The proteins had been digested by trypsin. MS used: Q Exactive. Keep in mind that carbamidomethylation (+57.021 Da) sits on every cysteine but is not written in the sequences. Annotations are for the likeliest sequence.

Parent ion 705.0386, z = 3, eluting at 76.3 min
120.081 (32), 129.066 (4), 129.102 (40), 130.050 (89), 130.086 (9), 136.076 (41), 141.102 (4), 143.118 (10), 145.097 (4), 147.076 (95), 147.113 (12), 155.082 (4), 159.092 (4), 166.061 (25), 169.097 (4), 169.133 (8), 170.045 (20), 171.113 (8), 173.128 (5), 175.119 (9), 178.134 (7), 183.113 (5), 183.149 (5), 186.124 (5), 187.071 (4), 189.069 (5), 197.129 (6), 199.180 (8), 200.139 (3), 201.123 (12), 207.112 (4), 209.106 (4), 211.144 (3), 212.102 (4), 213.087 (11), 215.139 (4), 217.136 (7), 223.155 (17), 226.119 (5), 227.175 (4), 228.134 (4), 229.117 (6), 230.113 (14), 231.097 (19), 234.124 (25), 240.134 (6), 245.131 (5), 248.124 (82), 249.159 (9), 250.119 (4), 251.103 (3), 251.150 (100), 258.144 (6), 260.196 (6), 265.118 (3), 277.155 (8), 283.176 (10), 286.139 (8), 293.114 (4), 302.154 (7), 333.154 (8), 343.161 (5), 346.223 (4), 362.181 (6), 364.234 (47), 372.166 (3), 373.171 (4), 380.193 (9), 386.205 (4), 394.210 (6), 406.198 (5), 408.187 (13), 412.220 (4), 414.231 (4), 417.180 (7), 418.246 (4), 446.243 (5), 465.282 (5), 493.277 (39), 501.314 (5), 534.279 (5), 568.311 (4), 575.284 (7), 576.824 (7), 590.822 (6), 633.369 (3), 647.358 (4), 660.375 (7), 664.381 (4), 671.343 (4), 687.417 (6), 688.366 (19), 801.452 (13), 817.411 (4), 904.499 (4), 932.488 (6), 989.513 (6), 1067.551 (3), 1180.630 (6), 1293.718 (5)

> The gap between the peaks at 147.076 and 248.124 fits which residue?
The spacing of 101.048 matches threonine (T), whose residue mass is 101.048.

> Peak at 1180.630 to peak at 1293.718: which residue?
Gap: 113.088 | Match: leucine or isoleucine (L/I) | Residue mass: 113.084

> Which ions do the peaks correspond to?
b2 (251.150) | y1 (147.076) | y1-NH3 (130.050) | y2 (248.124) | b3 (364.234) | Y immonium (136.076) | b4 (493.277) | y2-NH3 (231.097) | PGKEYL internal (688.366) | a2 (223.155) | y2-H2O (230.113) | VT internal (201.123) | PGK internal (283.176) | GL-CO internal (143.118) | YL-CO internal (249.159) | HLE internal (380.193) | GLD internal (286.139) | YL internal (277.155) | GL internal (171.113) | LI-CO internal (199.180) | IMG internal (302.154) | PGKEY internal (575.284) | IM-CO internal (217.136) | MGLD internal (417.180) | HLE-H2O internal (362.181) | KE internal (258.144) | b10 (1180.630) | b10++ (590.822) | KE-H2O internal (240.134) | LD internal (229.117) | GK internal (186.124) | a4 (465.282) | VT-CO internal (173.128) | b9++ (534.279) | VT-H2O internal (183.113) | GLDG internal (343.161) | MG internal (189.069) | b11 (1293.718) | IM internal (245.131) | EYL internal (406.198) | EY internal (293.114) | LI internal (227.175) | y1-H2O (129.066) | b3-H2O (346.223) | PG internal (155.082) | DGVT internal (373.171) | y4-H2O (386.205) | EPGK internal (412.220) | b9 (1067.551) | EY-CO internal (265.118)

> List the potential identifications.
LHLEPGKEYLIMGLDGVTQ - very high, 99%

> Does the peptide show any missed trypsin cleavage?
1, namely after K7.

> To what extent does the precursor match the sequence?
Error +0.7 ppm vs. calculated m/z 705.0381.